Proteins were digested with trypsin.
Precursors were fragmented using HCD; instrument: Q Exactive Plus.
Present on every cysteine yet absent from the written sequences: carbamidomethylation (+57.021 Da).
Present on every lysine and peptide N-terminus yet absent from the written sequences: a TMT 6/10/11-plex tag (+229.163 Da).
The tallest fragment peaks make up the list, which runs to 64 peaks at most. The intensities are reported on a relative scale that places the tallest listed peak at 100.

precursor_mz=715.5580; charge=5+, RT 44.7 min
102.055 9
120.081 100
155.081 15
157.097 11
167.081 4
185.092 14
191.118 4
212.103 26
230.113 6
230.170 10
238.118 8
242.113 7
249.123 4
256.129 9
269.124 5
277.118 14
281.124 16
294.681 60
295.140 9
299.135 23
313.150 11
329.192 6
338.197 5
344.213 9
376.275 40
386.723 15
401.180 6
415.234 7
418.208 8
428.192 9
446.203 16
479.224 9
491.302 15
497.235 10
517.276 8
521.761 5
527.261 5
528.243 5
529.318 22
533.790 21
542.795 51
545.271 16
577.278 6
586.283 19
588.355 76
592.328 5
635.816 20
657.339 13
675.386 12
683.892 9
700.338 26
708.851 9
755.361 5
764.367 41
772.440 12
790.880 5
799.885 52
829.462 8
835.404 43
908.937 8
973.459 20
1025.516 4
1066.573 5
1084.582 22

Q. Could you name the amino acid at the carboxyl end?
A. Lysine, K.

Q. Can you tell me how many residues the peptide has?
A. A total of 29 residues.

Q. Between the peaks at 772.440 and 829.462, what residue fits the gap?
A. For a gap of 57.022, the match is glycine (G), with residue mass 57.021.

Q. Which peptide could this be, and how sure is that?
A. NPTDFHTEVEQAAFEPNSFVPGTGPSPDK
Confidence: secure
Runners-up: -

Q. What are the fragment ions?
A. {"376.275": "y1", "491.302": "y2", "588.355": "y3", "294.681": "y3^2", "675.386": "y4", "338.197": "y4^2", "772.440": "y5", "386.723": "y5^2", "829.462": "y6", "415.234": "y6^2", "1084.582": "y9", "542.795": "y9^2", "592.328": "y10^2", "344.213": "b1", "657.339": "b4", "521.761": "b7^2", "586.283": "b8^2", "635.816": "b9^2", "700.338": "b10^2", "764.367": "b11^2", "799.885": "b12^2", "835.404": "b13^2", "908.937": "b14^2", "973.459": "b15^2", "329.192": "y4-18^2", "1066.573": "y9-18", "533.790": "y9-18^2", "577.278": "b8-18^2", "755.361": "b11-18^2", "790.880": "b12-18^2", "155.081": "int. PG", "157.097": "int. PS-28", "167.081": "int. PS-18", "185.092": "int. PS", "212.103": "int. PN", "238.118": "int. PGT-18", "242.113": "int. GPS", "249.123": "int. FE-28", "256.129": "int. PGT", "277.118": "int. FE", "281.124": "int. PNS-18", "299.135": "int. PNS", "313.150": "int. PGTG", "418.208": "int. QAAF", "446.203": "int. PNSF", "497.235": "int. PGTGPS", "545.271": "int. PNSFV", "102.055": "immonium E", "120.081": "immonium F", "230.170": "intact tag"}

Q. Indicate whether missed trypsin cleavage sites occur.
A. Count: 0.

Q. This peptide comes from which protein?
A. Catalase (E8L03_01040, A0ABX6NAH3), residues 301 to 329; number of other genes with the same peptide: 1.

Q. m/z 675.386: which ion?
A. The signal at m/z 675.386 corresponds to y4, namely the last 4 residues (SPDK), charge 1+.

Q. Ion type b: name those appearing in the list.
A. b1, b4, b7, b8, b9, b10, b11, b12, b13, b14 and b15.